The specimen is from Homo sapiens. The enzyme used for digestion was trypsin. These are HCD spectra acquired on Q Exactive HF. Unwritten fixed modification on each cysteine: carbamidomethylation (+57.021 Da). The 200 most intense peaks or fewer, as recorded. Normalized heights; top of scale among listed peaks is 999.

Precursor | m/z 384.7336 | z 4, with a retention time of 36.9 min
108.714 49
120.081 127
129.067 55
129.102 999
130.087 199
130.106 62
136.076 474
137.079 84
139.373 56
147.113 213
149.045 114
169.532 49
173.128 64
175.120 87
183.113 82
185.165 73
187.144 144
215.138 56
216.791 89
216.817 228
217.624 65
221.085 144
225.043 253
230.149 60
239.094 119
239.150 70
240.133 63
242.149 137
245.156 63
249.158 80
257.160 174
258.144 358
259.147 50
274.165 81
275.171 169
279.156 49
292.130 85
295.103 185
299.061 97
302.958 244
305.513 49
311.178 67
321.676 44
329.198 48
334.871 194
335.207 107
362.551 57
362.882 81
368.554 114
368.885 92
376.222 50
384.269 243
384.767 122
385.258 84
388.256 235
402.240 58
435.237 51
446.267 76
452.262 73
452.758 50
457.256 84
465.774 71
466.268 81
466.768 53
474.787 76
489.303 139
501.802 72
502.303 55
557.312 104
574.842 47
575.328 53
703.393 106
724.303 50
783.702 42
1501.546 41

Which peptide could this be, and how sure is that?
KATKYLKDVTLQK
Confidence in the match: secure, 99%

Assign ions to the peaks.
129.102 [y1-H2O], 130.087 [y1-NH3], 130.106 [y1-H2O isotope], 136.076 [imm(Y)], 137.079 [imm(Y) isotope], 147.113 [y1], 183.113 [b2-NH3], 245.156 [y4²⁺], 257.160 [y2-H2O], 258.144 [y2-NH3], 259.147 [y2-NH3 isotope], 275.171 [y2], 388.256 [y3], 446.267 [y11³⁺], 465.774 [b8-H2O²⁺], 466.268 [b8-NH3²⁺], 466.768 [b8-NH3²⁺ isotope], 489.303 [y4], 574.842 [b10²⁺], 703.393 [y6]

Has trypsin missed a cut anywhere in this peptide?
3, namely after K1, K4 and K7.